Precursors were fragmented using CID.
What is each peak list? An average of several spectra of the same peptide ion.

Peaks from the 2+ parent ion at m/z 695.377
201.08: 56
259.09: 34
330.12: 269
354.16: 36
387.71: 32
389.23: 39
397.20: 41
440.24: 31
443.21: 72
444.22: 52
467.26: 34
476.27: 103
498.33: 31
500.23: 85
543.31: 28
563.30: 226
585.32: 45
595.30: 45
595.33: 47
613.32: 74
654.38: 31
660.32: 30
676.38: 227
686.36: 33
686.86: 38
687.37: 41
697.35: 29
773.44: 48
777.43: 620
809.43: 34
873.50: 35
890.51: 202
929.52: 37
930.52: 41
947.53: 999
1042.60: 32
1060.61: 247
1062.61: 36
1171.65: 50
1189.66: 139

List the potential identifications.
1) AEELGLTLSSLEK [almost certain, 99%]

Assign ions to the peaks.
{"201.08": "b2", "259.09": "internal EE", "330.12": "b3", "389.23": "y3", "443.21": "b4", "476.27": "y4", "500.23": "b5", "563.30": "y5", "585.32": "a6", "595.30": "b6-H2O", "595.33": "y11^2", "613.32": "b6", "676.38": "y6", "686.36": "precursor-H2O^2", "686.86": "precursor-NH3^2", "687.37": "precursor-NH3^2+i", "777.43": "y7", "809.43": "b8-H2O", "873.50": "y8-NH3", "890.51": "y8", "929.52": "y9-H2O", "930.52": "y9-NH3", "947.53": "y9", "1042.60": "y10-H2O", "1060.61": "y10", "1171.65": "y11-H2O", "1189.66": "y11"}

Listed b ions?
b2, b3, b4, b5 and b6.

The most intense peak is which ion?
m/z 947.53 is due to y9, that is, the last 9 residues (GLTLSSLEK), charge 1+.

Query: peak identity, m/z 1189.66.
Assignment for m/z 1189.66: y11, i.e. the last 11 residues (ELGLTLSSLEK), charge 1+.

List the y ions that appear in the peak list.
y3, y4, y5, y6, y7, y8, y9, y10 and y11.